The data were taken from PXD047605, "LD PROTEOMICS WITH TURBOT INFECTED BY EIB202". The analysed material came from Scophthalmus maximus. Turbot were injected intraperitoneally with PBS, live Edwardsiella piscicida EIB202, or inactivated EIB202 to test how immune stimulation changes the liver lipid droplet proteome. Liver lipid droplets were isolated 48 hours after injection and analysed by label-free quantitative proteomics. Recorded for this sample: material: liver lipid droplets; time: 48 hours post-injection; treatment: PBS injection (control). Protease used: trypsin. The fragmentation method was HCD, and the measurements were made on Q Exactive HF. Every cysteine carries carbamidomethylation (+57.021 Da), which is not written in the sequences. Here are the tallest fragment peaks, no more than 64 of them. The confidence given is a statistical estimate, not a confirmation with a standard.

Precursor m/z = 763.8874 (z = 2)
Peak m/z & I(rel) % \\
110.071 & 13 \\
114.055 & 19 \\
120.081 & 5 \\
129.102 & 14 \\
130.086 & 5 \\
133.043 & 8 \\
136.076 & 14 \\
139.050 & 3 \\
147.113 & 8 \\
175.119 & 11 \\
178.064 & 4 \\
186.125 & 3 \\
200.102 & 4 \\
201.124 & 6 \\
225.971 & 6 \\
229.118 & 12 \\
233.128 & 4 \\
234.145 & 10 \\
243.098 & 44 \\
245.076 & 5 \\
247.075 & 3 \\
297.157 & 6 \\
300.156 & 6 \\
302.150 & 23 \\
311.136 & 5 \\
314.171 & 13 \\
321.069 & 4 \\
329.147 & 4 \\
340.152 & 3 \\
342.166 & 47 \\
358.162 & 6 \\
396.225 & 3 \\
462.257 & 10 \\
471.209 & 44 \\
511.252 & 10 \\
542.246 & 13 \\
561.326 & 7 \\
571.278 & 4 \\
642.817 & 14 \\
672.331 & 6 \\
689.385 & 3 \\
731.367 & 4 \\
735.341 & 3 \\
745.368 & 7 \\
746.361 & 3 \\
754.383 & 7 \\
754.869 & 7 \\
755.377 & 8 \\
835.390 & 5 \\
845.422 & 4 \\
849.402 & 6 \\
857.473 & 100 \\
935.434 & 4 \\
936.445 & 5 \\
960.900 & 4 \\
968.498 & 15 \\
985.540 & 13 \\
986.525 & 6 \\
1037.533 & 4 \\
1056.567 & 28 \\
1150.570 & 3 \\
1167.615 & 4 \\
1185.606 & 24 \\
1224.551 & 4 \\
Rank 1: (+42.01)-AEVEAQPAQVDISK 0.99
Modifications: acetylation on the N-terminus; Molecular formula: C65H107N17O25; Calculated monoisotopic mass: 1525.7624 Da; Error: -1.4 ppm; Bonds covered: 11 of 13
Annotation:
114.06	b(1)
129.10	y(1)-H2O
130.09	y(1)-NH3
147.11	y(1)
200.10	int AQ
201.12	int IS
229.12	int EV
234.15	y(2)
243.10	b(2)
297.16	int AQP
300.16	int VEA
311.14	int EAQ-H2O
314.17	a(3)
329.15	int EAQ
340.15	int EVE-H2O
342.17	b(3)
358.16	int EVE
396.23	int PAQV
462.26	y(4)
471.21	b(4)
511.25	int PAQVD
542.25	b(5)
561.33	y(5)
689.39	y(6)
755.38	precursor-NH3^2+
857.47	y(8)
968.50	y(9)-NH3
985.54	y(9)
1056.57	y(10)
1185.61	y(11)